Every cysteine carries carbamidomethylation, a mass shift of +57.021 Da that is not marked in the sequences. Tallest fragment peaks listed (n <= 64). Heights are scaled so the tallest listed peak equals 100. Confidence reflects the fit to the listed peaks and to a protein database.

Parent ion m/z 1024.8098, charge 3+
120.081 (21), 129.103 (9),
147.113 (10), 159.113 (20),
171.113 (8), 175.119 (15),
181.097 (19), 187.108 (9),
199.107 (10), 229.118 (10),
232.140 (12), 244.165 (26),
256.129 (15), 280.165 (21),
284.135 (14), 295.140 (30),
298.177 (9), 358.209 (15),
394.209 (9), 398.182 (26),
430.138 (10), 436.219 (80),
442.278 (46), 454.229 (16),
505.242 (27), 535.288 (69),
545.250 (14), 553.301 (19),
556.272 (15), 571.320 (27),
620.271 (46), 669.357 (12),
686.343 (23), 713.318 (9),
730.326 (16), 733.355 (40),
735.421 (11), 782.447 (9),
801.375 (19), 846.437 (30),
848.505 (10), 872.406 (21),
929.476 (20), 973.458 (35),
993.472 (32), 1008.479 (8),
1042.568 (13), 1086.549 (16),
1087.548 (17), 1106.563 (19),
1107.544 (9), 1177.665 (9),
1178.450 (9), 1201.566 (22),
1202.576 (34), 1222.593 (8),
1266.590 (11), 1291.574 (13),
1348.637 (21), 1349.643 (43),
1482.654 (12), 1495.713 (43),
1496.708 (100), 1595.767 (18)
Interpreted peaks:
y1 +K: 147.113
y2 +P: 244.165
y3 +N: 358.209
y4 +M[Oxidation]: 505.242
y5 +D: 620.271
y6 +L: 733.355
y7 +L: 846.437
y8 +M[Oxidation]: 993.472
y9 +L: 1106.563
y10 +C: 1266.590
y12 +DT: 1482.654
b2 +SV: 187.108
y1-H2O: 129.103
y5-CH4SO: 556.272
y6-CH4SO: 669.357
y8-CH4SO: 929.476
a2: 159.113
int(PWN): 398.182
int(PWNF): 545.250
int(PWNFGQ): 730.326
immonium F: 120.081
Candidate: SVPWNFGQFEDGILDTCLM[Oxidation]LLDM[Oxidation]NPK
Estimated confidence: confident
Close rivals: none in contention
Molecular formula: C136H206N32O43S3
Calculated monoisotopic mass: 3071.4079 Da
Explained intensity: 31%
Source protein: Protein-glutamine gamma-glutamyltransferase 2 (Tgm2, P21981)
Protein's organism: Mus musculus
Order taken from the database: S1-V2, P3-L14, D15-T16

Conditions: Taxonomy: Mus musculus. The sample was digested using trypsin.